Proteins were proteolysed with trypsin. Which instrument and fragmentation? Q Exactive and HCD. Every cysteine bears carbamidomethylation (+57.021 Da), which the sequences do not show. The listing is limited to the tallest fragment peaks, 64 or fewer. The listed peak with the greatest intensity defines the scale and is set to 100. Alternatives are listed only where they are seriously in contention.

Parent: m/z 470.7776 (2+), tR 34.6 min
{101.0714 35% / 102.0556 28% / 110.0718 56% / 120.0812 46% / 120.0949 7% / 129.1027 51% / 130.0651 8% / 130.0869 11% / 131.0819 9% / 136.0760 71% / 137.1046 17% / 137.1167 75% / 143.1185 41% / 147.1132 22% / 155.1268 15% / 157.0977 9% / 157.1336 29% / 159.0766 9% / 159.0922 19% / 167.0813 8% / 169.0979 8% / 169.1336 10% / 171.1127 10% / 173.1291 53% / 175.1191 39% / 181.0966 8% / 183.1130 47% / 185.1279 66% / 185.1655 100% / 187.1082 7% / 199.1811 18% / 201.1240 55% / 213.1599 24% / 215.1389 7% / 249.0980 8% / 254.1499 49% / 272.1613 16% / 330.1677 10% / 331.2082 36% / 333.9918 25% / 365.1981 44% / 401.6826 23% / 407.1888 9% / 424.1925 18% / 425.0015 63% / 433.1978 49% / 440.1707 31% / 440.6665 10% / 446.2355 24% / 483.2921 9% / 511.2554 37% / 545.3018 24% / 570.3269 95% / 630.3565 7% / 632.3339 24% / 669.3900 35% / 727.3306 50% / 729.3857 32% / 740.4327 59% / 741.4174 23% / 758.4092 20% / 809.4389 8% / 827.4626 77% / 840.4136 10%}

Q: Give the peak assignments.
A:
185.1279  y1
483.2921  y4
570.3269  y5
669.3900  y6
740.4327  y7
827.4626  y8
201.1240  b2
272.1613  b3
183.1130  b2-H2O
254.1499  b3-H2O
173.1291  a2

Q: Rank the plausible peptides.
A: ISAVSLANR[+10.0083]
ID confidence: 99%

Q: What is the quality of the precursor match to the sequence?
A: The calculated value is m/z 470.7761, and the resulting error is +3.1 ppm.

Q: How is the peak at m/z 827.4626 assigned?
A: m/z 827.4626 is labelled y8, which refers to the last 8 residues (SAVSLANR), charge 1+.

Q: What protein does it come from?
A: ATP-dependent RNA helicase DHX29 (DHX29, Q7Z478, Homo sapiens), residues 633 to 641.